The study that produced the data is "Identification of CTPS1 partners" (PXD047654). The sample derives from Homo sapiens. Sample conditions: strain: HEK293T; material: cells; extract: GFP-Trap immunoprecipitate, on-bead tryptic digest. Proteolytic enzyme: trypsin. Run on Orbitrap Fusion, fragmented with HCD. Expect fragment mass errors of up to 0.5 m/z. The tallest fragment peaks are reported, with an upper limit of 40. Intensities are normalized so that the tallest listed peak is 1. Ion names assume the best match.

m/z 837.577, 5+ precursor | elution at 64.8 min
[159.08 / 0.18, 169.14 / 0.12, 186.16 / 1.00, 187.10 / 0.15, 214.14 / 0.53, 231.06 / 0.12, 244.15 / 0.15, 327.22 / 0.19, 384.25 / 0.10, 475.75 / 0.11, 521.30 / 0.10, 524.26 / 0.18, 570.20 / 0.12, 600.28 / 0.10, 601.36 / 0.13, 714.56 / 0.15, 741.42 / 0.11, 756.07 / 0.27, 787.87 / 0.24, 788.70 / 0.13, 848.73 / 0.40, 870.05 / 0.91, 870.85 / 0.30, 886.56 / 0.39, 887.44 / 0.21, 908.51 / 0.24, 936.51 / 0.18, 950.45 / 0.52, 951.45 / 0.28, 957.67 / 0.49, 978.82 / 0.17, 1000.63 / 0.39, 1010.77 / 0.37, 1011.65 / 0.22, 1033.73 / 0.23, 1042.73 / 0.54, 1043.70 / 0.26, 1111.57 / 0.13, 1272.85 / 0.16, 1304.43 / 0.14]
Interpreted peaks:
a2 186.16
y24^3 870.05
y19^2 1042.73
b2 214.14
y9 950.45
y9 isotope 951.45
y25^3 908.51
y14^2 787.87
y19-H2O^2 or y28^3 1033.73
b3 327.22
W immonium 159.08
y13^2 714.56
y24^2 1304.43
y11^2 601.36
b5 570.20
y9^2 475.75
y20^3 741.42
y5 521.30
b4 384.25
Interpretation: NVLGWQDANSTEFDPTTSHPVVVDM[Oxidation]PEHNPGQM[Oxidation]GGTMR
Probability: 0.85
Also possible: none in contention
Source protein: CTP synthase 1 (CTPS1, P17812) | Taxon: Homo sapiens | Observed mass: 4182.849 Da | Stretches of unproven order: N1-V2, Q6-F13, P15-S18, P20-D24, P26-E27, H28-N29, P30-M33, G34-R38